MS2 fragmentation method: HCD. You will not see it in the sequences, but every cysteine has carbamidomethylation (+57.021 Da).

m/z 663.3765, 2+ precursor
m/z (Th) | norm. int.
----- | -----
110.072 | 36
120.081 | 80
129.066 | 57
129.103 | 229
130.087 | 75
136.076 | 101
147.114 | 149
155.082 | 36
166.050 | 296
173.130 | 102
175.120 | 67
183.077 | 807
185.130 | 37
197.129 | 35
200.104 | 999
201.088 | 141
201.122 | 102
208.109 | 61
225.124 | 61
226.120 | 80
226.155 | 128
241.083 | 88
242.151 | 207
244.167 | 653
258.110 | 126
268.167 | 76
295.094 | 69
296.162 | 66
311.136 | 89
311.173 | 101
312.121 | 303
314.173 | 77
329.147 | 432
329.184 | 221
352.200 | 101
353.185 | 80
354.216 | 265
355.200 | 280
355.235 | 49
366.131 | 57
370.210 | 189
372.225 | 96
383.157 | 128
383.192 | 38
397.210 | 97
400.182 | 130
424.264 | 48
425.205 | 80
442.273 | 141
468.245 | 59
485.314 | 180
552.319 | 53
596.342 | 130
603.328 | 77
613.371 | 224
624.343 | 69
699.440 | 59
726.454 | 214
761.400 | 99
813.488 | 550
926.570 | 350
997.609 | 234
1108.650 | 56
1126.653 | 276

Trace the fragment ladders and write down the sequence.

Precursor (2+) at m/z 663.3765: neutral mass 1324.738 Da.

y-ion series, C-terminus onward, starting at 19.018 (water plus a proton):
y1 147.114: +128.096 = K
y2 244.167: +97.053 = P
y3 372.225: +128.058 = Q
y4 485.314: +113.089 = L/I
y5 613.371: +128.057 = Q
y6 726.454: +113.083 = L/I
y7 813.488: +87.034 = S
y8 926.570: +113.082 = L/I
y9 997.609: +71.039 = A
y10 1126.653: +129.044 = E
What is left from the last y ion to MH+: 199.09 = perhaps A + Q (order unknown)

Beginning at a proton (1.007), read the b ions from the N-terminus:
b2 200.104: +199.097 = perhaps A + Q (order unknown)
b3 329.147: +129.043 = E
b4 400.182: +71.035 = A

These singly charged ions give only part of the sequence: [199.097 Da]EALSLQLQPK. Each L may be isoleucine.

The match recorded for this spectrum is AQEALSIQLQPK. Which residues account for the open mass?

- AQ: calculated 199.096, observed 199.097
Calculated mass 1324.735 Da; observed 1324.738 Da.

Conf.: 99%
Peaks accounted for: 200.104: b2 | 183.077: b2-17 | 244.167: y2 | 813.488: y7 | 329.147: b3 | 926.570: y8 | 312.121: b3-17 | 355.200: y3-17 | 1126.653: y10 | 354.216: y3-18 | 997.609: y9 | 129.103: y1-18 | 613.371: y5 | 329.184: int. SIQ | 726.454: y6 | 242.151: int. IQ | 370.210: int. QLQ | 485.314: y4 | 147.114: y1 | 201.088: int. EA | 400.182: b4 | 596.342: y5-17 | 226.155: y2-18 | 383.157: b4-17 | 258.110: int. QE | 311.173: int. SIQ-18 | 372.225: y3 | 311.136: b3-18 | 226.120: int. QP | 314.173: int. EAL | 130.087: y1-17 | 296.162: int. EAL-18 | 1108.650: y10-18 | 355.235: int. IQL | 185.130: int. AL